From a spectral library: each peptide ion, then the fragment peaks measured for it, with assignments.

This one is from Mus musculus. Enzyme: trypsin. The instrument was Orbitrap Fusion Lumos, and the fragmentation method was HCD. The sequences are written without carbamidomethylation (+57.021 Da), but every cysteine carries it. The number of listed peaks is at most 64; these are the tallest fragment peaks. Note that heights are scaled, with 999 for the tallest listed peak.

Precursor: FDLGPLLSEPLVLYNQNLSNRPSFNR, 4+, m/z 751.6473
1281.718/65 b12
1182.638/179 b11
1182.077/58
1181.615/68
1125.086/117
1124.559/160
1081.548/79
1081.062/64 y18^2
1017.283/88
1016.841/123
1016.539/574 y17^2
1008.529/80
972.506/175 b9
968.010/163 y16^2
960.472/72 y8-17
954.495/78 b9-18
911.966/572
911.477/554 y15^2
903.450/80
902.964/84 y15-17^2
862.589/66
862.104/96
861.942/885 y14^2
853.428/132 y14-17^2
843.461/55 b8
826.416/76
825.441/46 y21^3
807.417/44
805.752/137
805.539/158
805.395/999 y13^2
805.275/44
796.883/132 y13-17^2
756.425/122 b7
729.350/61
723.865/513 y12^2
715.356/73 y12-17^2
678.365/77
666.841/125 y11^2
658.337/54 y11-17^2
643.343/116 b6
625.332/58 b6-18
620.316/70 y5
602.814/112 y10^2
545.791/59 y9^2
489.247/76 y8^2
473.240/48
413.224/52
353.255/42
310.213/61 internal PLV
268.165/61 internal LGP
263.102/78 b2
249.160/50
211.143/146 internal PL
209.093/39
200.139/48
183.149/127 internal PL-28
175.119/73 y1
163.112/43
Match probability: 0.99

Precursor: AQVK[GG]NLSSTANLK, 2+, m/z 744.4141
1288.729/400 y11
1189.657/736 y10
947.508/959 y9
833.476/376 y8
726.760/318
720.383/786 y7
687.885/264
633.359/245 y6
445.277/251 y4
200.103/999 b2
183.076/290 b2-17
178.289/270
129.102/354 y1-18
Match probability: 0.99

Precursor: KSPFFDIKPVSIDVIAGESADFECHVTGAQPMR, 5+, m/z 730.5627
1432.623/73
1359.731/64
1358.733/56
1285.577/111 y11
1156.534/190 y10
1132.432/58
1059.500/110
1038.472/65 y19^2
1002.493/63
996.497/198 y9
982.093/94
981.920/684 y18^2
972.926/95 y18-18^2
963.530/117 b8
946.408/841 y17^2
937.411/90 y17-18^2
921.444/112
920.954/182
920.463/94
917.900/161 y16^2
909.395/76 y16-17^2
908.878/59 y16-18^2
908.489/76
879.995/62
864.489/79
859.446/241 y8
853.526/61
853.375/544 y15^2
852.493/72
843.976/166 b15^2
835.431/256 b7
809.854/239 y14^2
788.310/102
787.782/122
787.580/87
787.436/773 b14^2
778.425/112 b14-18^2
774.512/58
774.334/299 y13^2
773.436/154
760.372/535 y7
739.419/220
737.902/999 b13^2
728.898/68 b13-18^2
722.357/124 b6
716.823/259 y12^2
689.362/173
680.384/85 b12^2
659.328/231 y6
643.295/66 y11^2
640.366/63
623.846/81 b11^2
618.325/101
607.323/75 b5
578.772/78 y10^2
531.272/87 y4
512.269/89 internal PVSID
403.213/252 y3
316.149/60 internal SID
274.103/74 internal GES
216.134/71 b2
187.071/88 internal GE
175.118/63 y1
169.134/61
Match probability: 0.99

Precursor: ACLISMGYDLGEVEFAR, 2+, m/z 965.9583
1701.535/18
1700.844/92
1699.812/62 y15
1588.427/30
1588.089/30
1587.743/279 y14 M+1
1587.306/36
1586.745/221 y14
1568.745/19 y14-18
1474.656/999
1473.665/892 y13
1456.651/63 y13-17
1455.676/41
1388.605/109
1387.996/18
1387.624/330
1387.299/29
1386.633/295 y12
1256.875/66
1256.595/696 y11 M+1
1256.327/123
1255.589/656 y11
1238.578/25 y11-17
1198.567/181 y10
1035.510/237 y9
1018.502/21
920.479/408 y8
807.401/258 y7
750.377/51 y6
621.333/131 y5
545.275/24 b5
545.208/22
522.266/89 y4
496.259/26
458.243/46 b4
454.210/53
432.199/31
432.135/56
430.249/33 a4
414.180/41
393.223/117 y3
387.207/28 internal CLI
383.173/40
345.158/598 b3
341.182/26
341.128/40
324.100/18
314.208/36 internal LIS
301.097/24
296.198/27 internal LIS-18
274.122/59 internal CL
254.173/23
254.149/349
246.157/44 y2
246.125/45 internal CL-28
232.101/31
232.074/606 b2
227.175/21 internal LI
215.048/98
204.079/57 a2
199.179/43 internal LI-28
175.118/84 y1
163.846/36
163.735/27
Match probability: 0.99